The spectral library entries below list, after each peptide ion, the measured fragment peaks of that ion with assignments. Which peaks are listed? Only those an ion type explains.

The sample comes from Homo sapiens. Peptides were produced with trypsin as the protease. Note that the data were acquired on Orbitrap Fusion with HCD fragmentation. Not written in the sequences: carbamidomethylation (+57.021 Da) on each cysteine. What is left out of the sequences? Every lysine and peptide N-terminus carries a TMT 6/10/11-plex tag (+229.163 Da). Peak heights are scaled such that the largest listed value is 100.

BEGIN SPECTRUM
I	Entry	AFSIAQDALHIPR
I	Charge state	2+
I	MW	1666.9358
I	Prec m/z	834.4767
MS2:
110.0713 ... 23 <imm. H> / 175.1189 ... 9 <y1> / 230.1702 ... 100 <tag ion> / 272.1715 ... 31 <y2> / 273.2121 ... 11 <a1> / 301.2070 ... 24 <b1> / 448.2761 ... 16 <b2> / 535.3077 ... 19 <b3> /
642.3520 ... 28 <b10++> / 648.3948 ... 16 <b4> / 706.4360 ... 60 <y6> / 719.4334 ... 13 <b5> / 825.4650 ... 23 <precursor-H2O++> / 825.9683 ... 30 <precursor-NH3++> / 949.5198 ... 10 <y8> / 962.5148 ... 36 <b7> /
1020.5566 ... 21 <y9> / 1033.5535 ... 20 <b8> / 1133.6399 ... 11 <y10> / 1146.6360 ... 36 <b9> / 1220.6779 ... 27 <y11> / 1283.6976 ... 18 <b10> / 1367.7432 ... 26 <y12> / 1396.7781 ... 8 <b11>
END SPECTRUM
Match confidence: 99%

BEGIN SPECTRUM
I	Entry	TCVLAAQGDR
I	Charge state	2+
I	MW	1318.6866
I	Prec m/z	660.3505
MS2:
112.0868 ... 8 <imm. R-NH3> / 158.0922 ... 14 <y1-NH3> / 175.1189 ... 100 <y1> / 230.1701 ... 80 <tag ion> / 303.2232 ... 8 <a1> / 330.1407 ... 14 <y3-NH3> / 331.2174 ... 24 <b1> / 458.1991 ... 6 <y4-NH3> /
475.2263 ... 7 <y4> / 491.2485 ... 18 <b2> / 546.2614 ... 11 <y5> / 562.3229 ... 15 <a3> / 590.3171 ... 40 <b3> / 617.3007 ... 20 <y6> / 651.3433 ... 30 <precursor-H2O++> / 651.8437 ... 33 <precursor-NH3++> /
675.4100 ... 7 <a4> / 703.4023 ... 50 <b4> / 730.3843 ... 26 <y7> / 774.4396 ... 61 <b5> / 829.4459 ... 14 <y8> / 845.4763 ... 42 <b6> / 973.5403 ... 20 <b7> / 989.4846 ... 45 <y9> /
1145.5802 ... 50 <b9>
END SPECTRUM
Match confidence: 99%

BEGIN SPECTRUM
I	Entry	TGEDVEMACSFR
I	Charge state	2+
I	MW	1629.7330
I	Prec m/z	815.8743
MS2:
104.0525 ... 11 <imm. M> / 120.0805 ... 12 <imm. F> / 175.1189 ... 40 <y1> / 230.1701 ... 85 <tag ion> / 303.2221 ... 13 <a1> / 305.1605 ... 17 <y2-NH3> / 331.2180 ... 32 <b1> / 388.2390 ... 10 <b2> /
392.1916 ... 15 <y3-NH3> / 517.2834 ... 24 <b3> / 552.2228 ... 12 <y4-NH3> / 569.2477 ... 11 <y4> / 632.3092 ... 100 <b4> / 640.2880 ... 12 <y5> / 731.3772 ... 22 <b5> / 771.3218 ... 28 <y6> /
806.8665 ... 38 <precursor-H2O++> / 860.4208 ... 94 <b6> / 900.3682 ... 19 <y7> / 991.4614 ... 40 <b7> / 999.4401 ... 86 <y8> / 1062.4957 ... 44 <b8> / 1114.4624 ... 28 <y9> / 1194.5308 ... 10 <a9> /
1222.5251 ... 13 <b9> / 1291.5421 ... 11 <b10-H2O> / 1300.5287 ... 42 <y11> / 1309.5529 ... 11 <b10> / 1310.5547 ... 12 <b10 isotope>
END SPECTRUM
Match confidence: 99%

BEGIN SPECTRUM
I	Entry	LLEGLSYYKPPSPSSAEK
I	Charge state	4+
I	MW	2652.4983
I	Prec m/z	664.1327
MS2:
136.0756 ... 65 <imm. Y> / 185.0919 ... 7 <int. PS> / 230.1701 ... 65 <tag ion> / 282.1443 ... 16 <int. PPS> / 343.2539 ... 12 <b1> / 376.2755 ... 46 <y1> / 424.2397 ... 24 <y6++> / 456.3400 ... 12 <b2> /
505.3178 ... 44 <y2> / 521.3280 ... 19 <int. YK> / 564.8087 ... 63 <y9++> / 576.3552 ... 18 <y3> / 585.3809 ... 21 <b3> / 642.4023 ... 48 <b4> / 684.3926 ... 15 <int. YYK> / 727.4897 ... 12 <a5> /
743.4390 ... 36 <y10++> / 750.4142 ... 18 <y5> / 755.4889 ... 33 <b5> / 763.4557 ... 100 <b9++> / 771.4242 ... 13 <int. SYYK> / 824.5103 ... 30 <b6-H2O> / 824.9694 ... 24 <y11++> / 842.5197 ... 40 <b6> /
847.4736 ... 30 <y6> / 895.0218 ... 7 <b12-H2O++> / 904.0259 ... 27 <b12++> / 906.4986 ... 7 <y12++> / 906.9996 ... 10 <y12++ isotope> / 934.5039 ... 10 <y7> / 950.0160 ... 11 <y13++> / 987.5734 ... 13 <b7-H2O> /
1005.5844 ... 15 <b7> / 1031.5605 ... 16 <y8> / 1128.6072 ... 39 <y9> / 1168.6465 ... 7 <b8>
END SPECTRUM
Match confidence: 99%

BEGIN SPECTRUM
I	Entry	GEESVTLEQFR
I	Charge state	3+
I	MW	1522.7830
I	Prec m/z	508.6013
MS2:
102.0549 ... 9 <imm. E> / 120.0806 ... 9 <imm. F> / 158.0922 ... 7 <y1-NH3> / 175.1189 ... 34 <y1> / 187.1441 ... 23 <int. TL-CO> / 215.1392 ... 11 <int. TL> / 230.1700 ... 22 <tag ion> / 305.1604 ... 5 <y2-NH3> /
322.1875 ... 9 <y2> / 416.2340 ... 10 <b2> / 450.2459 ... 29 <y3> / 502.6034 ... 5 <precursor-H2O+++> / 517.2819 ... 7 <a3> / 545.2770 ... 38 <b3> / 561.2775 ... 9 <y4-H2O> / 579.2881 ... 76 <y4> /
604.3095 ... 12 <a4> / 614.2980 ... 49 <b4-H2O> / 632.3088 ... 100 <b4> / 692.3732 ... 56 <y5> / 703.3829 ... 19 <a5> / 713.3620 ... 6 <b5-H2O> / 731.3772 ... 35 <b5> / 793.4208 ... 82 <y6> /
814.4161 ... 22 <b6-H2O> / 832.4277 ... 19 <b6>
END SPECTRUM
Match confidence: 99%